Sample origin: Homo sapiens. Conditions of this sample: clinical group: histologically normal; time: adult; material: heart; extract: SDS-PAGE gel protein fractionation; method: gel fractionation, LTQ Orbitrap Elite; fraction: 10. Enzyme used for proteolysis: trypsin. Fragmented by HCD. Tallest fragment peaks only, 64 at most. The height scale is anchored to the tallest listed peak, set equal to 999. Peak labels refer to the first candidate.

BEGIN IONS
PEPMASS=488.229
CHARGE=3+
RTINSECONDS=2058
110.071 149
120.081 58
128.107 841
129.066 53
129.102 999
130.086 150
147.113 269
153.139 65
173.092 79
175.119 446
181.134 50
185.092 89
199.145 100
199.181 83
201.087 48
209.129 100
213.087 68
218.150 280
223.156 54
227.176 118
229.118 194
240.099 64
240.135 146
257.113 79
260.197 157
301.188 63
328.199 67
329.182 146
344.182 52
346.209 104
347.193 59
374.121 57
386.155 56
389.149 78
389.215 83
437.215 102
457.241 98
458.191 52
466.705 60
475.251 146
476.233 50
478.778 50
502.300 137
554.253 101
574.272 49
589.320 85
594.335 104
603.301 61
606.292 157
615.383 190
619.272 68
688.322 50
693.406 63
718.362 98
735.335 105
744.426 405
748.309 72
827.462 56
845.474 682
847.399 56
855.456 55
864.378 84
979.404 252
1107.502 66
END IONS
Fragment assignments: 147.113: y1 +K | 218.150: y2 +A | 346.209: y3 +Q | 475.251: y4 +E | 606.292: y5 +M | 735.335: y6 +E | 864.378: y7 +E | 979.404: y8 +D | 1107.502: y9 +K | 554.253: y9^2 | 129.102: y1-H2O | 130.086: y1-NH3 | 328.199: y3-H2O | 329.182: y3-NH3 | 457.241: y4-H2O | 209.129: b2-H2O | 128.107: a1 | 199.145: a2 | 374.121: internal DEE | 389.149: internal MEQ
Candidate peptides:
1. [Acetyl]-LAEKDEEMEQAK: 99%
Mods: acetylation on the N-terminus | Elemental formula: C60H99N15O25S | Theoretical neutral mass: 1461.6657 Da | Backbone bonds with an ion: 9 of 11 | Neutral mass: 1461.665 Da